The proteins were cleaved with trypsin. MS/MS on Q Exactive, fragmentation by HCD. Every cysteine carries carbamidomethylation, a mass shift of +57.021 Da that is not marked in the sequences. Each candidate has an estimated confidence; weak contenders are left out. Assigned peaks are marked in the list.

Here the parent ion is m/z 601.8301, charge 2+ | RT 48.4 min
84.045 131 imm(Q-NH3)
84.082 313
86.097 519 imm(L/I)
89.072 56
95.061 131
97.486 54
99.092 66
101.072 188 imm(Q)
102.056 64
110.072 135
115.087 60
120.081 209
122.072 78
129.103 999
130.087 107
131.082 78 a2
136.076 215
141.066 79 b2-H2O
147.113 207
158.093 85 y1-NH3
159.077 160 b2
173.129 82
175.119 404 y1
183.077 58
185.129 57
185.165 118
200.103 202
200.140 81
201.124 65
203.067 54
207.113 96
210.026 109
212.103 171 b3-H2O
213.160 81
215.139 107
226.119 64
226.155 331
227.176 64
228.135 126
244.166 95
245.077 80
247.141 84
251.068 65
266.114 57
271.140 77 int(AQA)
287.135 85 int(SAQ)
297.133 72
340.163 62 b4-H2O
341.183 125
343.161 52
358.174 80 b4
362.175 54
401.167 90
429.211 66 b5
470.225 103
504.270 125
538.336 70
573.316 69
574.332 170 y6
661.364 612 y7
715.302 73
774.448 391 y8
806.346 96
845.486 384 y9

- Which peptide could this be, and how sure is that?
  ASAQAISGTGALR 0.99

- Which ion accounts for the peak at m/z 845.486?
  m/z 845.486 represents y9, namely the last 9 residues (AISGTGALR), charge 1+.

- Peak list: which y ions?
  y1, y6, y7, y8 and y9.